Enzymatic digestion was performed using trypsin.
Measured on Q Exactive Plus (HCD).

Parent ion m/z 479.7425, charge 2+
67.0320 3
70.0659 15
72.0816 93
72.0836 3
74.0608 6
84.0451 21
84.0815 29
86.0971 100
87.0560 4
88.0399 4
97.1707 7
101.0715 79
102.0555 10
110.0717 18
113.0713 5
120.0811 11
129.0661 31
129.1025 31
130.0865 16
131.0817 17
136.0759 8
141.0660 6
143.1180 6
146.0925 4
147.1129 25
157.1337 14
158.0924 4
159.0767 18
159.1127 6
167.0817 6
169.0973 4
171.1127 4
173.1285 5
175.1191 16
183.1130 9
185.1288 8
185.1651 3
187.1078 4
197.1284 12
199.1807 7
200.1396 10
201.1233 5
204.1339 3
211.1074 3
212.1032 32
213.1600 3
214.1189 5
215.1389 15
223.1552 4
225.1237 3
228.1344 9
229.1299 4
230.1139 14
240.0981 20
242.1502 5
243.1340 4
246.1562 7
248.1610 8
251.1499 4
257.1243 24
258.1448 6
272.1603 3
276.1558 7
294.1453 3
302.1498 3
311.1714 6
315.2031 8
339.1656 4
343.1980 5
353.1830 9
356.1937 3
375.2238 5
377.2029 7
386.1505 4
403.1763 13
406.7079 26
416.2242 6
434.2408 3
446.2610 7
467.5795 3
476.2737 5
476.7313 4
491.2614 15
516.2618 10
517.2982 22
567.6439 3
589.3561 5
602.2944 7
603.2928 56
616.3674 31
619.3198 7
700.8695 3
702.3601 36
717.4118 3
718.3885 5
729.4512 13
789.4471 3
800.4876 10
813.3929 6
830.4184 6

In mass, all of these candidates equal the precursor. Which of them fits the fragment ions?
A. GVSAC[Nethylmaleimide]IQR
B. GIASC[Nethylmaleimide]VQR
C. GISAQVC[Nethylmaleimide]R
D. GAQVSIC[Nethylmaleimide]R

D, peptide GAQVSIC[Nethylmaleimide]R. How many b and y ions match? 1 for A, 3 for B, 4 for C and 10 for D.

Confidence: 99%
Explained peaks: 86.0971 immonium L/I, 72.0816 immonium V, 101.0715 a2, 603.2928 y4, 702.3601 y5, 129.0661 b2, 406.7079 y6-H2O(2+), 257.1243 b3, 84.0451 immonium Q-NH3, 240.0981 b3-NH3, 175.1191 y1, 403.1763 y2, 200.1396 QV-CO internal, 516.2618 y3, 228.1344 QV internal, 183.1130 SI-H2O internal, 830.4184 y6, 813.3929 y6-NH3, 159.1127 VS-CO internal, 173.1285 SI-CO internal, 201.1233 SI internal, 169.0973 VS-H2O internal, 187.1078 VS internal, 229.1299 a3, 158.0924 y1-NH3, 386.1505 y2-NH3, 339.1656 b4-NH3, 302.1498 y4(2+), 356.1937 b4